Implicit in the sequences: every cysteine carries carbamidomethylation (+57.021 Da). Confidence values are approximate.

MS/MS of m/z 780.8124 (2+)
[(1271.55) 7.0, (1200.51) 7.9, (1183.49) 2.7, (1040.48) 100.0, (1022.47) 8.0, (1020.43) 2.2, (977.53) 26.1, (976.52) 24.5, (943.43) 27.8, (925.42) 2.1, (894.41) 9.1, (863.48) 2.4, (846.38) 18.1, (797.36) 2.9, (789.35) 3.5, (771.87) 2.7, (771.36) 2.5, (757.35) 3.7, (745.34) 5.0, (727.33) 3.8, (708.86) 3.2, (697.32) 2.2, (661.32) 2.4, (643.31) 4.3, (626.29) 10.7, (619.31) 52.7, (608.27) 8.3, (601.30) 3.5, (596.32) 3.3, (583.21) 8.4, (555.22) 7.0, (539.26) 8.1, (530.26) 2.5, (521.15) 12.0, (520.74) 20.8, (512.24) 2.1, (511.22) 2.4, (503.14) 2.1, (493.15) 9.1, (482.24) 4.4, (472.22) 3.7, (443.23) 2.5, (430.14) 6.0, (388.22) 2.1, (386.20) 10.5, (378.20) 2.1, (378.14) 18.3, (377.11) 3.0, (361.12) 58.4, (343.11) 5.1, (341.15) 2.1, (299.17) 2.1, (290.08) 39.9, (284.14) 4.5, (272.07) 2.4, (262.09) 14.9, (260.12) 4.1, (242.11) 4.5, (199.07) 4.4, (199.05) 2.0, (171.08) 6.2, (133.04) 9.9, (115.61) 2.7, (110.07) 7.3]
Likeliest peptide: CEACPPGYSGPTHQ
Conf.: 99%
Lower-ranked matches: -
PTMs: only the fixed ones | Formula: C64H93N19O23S2 | Monoisotopic mass: 1559.6133 Da | Precursor error: -2.0 ppm | Share of listed intensity explained: 61% | Cleavages seen: 10 of 13 | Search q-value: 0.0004 | Protein match: Cartilage oligomeric matrix protein (COMP, P49747) | Residues: 151-164 | Organism: Homo sapiens | Measured neutral mass: 1559.610 Da | Termini: one end was not made by the enzyme
Ions assigned: 1040.48 [y10], 361.12 [b3], 290.08 [b2], 943.43 [y9], 520.74 [y10^2], 846.38 [y8], 262.09 [a2], 521.15 [b4], 626.29 [y6], 133.04 [a1], 493.15 [a4], 539.26 [y5], 1022.47 [y10-18], 1200.51 [y11], 110.07 [H immonium], 1271.55 [y12], 343.11 [b3-18], 242.11 [internal SGP], 284.14 [y2], 482.24 [y4], 472.22 [y9^2], 789.35 [y7], 1183.49 [y11-17], 272.07 [b2-18], 503.14 [b4-18], 925.42 [y9-18]

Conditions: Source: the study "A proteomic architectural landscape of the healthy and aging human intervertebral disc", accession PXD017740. The sample was obtained from Homo sapiens. Sample conditions: material: intervertebral disc; extract: 4M guanidine hydrochloride extract, tryptic peptides; fraction: high pH reversed-phase fraction 2. Proteolytic enzyme: trypsin. Precursors were fragmented using HCD; instrument: Orbitrap Fusion Lumos.